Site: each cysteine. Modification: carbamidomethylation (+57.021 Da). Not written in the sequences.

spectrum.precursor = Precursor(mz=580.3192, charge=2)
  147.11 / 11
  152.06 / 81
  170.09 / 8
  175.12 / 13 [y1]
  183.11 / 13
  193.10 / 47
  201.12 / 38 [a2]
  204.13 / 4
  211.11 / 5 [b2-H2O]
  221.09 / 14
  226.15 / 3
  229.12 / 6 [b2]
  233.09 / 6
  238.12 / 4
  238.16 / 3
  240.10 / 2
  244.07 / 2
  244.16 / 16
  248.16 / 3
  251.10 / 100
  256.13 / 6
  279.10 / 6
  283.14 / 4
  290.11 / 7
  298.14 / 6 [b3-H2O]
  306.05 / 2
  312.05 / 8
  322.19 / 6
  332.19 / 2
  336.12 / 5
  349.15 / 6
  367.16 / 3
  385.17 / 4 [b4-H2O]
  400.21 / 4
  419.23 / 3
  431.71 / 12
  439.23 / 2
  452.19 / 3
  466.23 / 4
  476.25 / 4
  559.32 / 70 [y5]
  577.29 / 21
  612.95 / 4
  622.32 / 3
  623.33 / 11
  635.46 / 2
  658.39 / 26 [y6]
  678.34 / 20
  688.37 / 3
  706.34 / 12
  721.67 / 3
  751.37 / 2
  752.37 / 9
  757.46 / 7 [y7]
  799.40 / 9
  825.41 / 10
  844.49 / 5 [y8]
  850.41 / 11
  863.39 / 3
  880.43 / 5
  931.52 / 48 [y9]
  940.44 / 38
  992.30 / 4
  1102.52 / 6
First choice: EVSSVVPSTVR - confident
Mods: none
Chemical formula: C49H86N14O18
Calculated monoisotopic mass: 1158.6245 Da
Error: -0.5 ppm
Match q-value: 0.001

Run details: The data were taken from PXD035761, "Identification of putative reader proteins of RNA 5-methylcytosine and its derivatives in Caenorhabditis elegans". Sample source (organism): Caenorhabditis elegans. The proteins underwent trypsin digestion. MS instrument: Q Exactive. Note that fragments of known charge are reported as if singly charged.